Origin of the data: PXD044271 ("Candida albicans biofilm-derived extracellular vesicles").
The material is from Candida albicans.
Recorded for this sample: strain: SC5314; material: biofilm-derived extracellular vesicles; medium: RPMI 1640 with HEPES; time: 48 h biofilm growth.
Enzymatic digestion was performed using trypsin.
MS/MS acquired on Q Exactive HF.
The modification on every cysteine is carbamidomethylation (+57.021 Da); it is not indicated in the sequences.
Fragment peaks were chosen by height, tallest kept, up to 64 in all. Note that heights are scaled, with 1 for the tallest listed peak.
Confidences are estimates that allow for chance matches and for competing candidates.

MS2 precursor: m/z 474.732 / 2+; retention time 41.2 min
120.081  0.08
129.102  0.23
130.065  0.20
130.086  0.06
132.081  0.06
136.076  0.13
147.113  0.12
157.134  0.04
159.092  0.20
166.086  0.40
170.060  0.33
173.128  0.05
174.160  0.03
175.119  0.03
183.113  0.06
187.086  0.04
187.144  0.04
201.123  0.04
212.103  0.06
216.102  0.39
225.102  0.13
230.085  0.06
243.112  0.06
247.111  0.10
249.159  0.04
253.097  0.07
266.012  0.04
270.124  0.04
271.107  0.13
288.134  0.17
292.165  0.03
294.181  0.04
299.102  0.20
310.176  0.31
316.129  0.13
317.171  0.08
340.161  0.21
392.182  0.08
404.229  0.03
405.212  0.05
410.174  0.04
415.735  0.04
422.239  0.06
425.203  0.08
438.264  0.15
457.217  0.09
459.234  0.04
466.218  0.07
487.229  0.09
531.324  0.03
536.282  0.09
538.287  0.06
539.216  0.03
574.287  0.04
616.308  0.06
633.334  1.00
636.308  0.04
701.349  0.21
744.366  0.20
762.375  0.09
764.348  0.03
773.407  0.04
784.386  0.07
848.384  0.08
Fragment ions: {"y1": 147.113, "y2": 294.181, "y3": 422.239, "y4": 536.282, "y5": 633.334, "y5++": 317.171, "y6": 762.375, "b2": 316.129, "y1-H2O": 129.102, "y1-NH3": 130.086, "y3-H2O": 404.229, "y3-NH3": 405.212, "y5-NH3": 616.308, "y6-H2O": 744.366, "a2": 288.134, "precursor-NH3++": 466.218, "internal-PNQ": 340.161, "internal-PNQF": 487.229, "imm. F": 120.081, "imm. W": 159.092}
Putative peptide: WEPNQFK, 0.99
PTMs: none; Formula: C45H61N11O12; Theoretical neutral mass: 947.4501 Da; Intensity explained: 42%; Bonds covered: 6 of 6; Residues whose order the peaks leave open: none